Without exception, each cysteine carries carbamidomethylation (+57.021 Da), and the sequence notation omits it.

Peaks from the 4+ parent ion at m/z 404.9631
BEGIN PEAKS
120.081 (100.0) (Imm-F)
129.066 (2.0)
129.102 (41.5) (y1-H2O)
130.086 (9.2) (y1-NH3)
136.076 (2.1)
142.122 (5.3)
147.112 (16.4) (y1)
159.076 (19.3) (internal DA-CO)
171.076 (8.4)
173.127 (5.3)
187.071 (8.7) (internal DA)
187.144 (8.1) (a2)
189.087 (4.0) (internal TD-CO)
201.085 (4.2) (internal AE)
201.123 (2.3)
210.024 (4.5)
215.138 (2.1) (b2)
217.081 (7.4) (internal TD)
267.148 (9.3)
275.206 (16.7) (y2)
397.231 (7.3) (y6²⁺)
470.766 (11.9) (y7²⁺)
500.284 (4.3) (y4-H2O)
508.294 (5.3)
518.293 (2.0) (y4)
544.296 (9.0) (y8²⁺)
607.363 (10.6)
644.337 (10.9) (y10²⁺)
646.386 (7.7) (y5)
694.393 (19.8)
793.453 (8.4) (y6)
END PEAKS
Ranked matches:
1. LTDAEFFFKQDKK 0.99
Modified residues: none
Monoisotopic mass: 1615.8246 Da
Precursor mass error: -0.8 ppm
Bonds covered: 9 of 12
Protein's organism: Pseudomonas putida
Order not fixed by the main ion series: L1-T2, A4-E5, Q10-D11

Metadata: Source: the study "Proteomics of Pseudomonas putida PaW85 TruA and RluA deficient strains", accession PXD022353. The sample was prepared from Pseudomonas putida KT2440. Sample details: strain: PaW85 (KT2440 isogenic); material: whole cells; genotype: wild type; medium: M9 glucose + casamino acids; time: mid-log phase. For digestion, trypsin was used. For these measurements the instrument was LTQ Orbitrap XL.